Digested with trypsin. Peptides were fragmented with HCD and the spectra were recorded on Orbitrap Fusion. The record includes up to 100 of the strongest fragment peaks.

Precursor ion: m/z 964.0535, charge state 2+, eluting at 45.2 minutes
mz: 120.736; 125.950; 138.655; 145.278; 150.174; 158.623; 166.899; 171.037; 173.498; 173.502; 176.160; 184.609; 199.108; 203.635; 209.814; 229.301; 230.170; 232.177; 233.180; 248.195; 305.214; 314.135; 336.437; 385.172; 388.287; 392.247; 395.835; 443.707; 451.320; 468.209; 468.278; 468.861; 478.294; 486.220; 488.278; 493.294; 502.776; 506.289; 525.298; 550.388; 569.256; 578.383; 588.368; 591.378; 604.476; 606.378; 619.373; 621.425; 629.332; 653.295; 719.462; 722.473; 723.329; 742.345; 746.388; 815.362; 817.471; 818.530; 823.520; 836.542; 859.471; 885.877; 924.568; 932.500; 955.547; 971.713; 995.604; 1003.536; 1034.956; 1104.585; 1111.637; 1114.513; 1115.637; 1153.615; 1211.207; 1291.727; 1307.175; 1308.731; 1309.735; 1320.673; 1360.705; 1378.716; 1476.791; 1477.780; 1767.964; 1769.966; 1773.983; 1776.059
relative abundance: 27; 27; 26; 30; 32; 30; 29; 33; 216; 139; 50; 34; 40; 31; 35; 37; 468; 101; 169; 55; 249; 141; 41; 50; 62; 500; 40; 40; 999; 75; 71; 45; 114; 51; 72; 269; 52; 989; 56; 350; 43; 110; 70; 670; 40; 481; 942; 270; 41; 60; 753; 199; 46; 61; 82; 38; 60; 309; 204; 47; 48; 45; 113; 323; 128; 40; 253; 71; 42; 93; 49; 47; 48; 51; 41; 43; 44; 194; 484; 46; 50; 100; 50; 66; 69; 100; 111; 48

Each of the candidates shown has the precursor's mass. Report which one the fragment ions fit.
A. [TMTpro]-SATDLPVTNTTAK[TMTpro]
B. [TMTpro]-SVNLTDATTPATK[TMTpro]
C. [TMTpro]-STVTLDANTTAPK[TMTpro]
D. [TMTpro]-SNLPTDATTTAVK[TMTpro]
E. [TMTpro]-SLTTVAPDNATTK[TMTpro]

D, [TMTpro]-SNLPTDATTTAVK[TMTpro].

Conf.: 0.99
Annotated peaks: int. PT 199.108, cleaved tag 305.214, int. PTD 314.135, int. PTDA 385.172, b1 392.247, y1 451.320, a2 478.294, int. PTDAT 486.220, b2-H2O 488.278, b2 506.289, y2 550.388, a3 591.378, b3 619.373, y3 621.425, y4 722.473, b5 817.471, y5 823.520, y6 924.568, b6 932.500, precursor-NH3++ 955.547, y7 995.604, b7 1003.536, b8 1104.585, y10 1308.731, b12 1476.791